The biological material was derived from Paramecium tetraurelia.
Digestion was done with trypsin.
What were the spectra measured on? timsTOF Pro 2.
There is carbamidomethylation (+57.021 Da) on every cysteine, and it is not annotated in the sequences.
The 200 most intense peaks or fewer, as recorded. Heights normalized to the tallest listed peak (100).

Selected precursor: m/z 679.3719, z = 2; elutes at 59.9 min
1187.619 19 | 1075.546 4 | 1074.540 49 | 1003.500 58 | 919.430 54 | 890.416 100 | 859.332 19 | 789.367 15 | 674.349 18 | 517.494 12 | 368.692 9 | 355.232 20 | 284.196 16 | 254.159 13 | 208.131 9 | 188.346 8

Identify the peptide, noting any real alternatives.
GLLAITDGLNENK
How sure: 0.99

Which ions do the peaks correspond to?
284.196 → b3
355.232 → b4
674.349 → y6
789.367 → y7
890.416 → y8
1003.500 → y9
1074.540 → y10
1075.546 → y10 isotope
1187.619 → y11

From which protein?
UBC core domain-containing protein (GSPATT00031793001, A0BSP4), residues 1216 to 1228.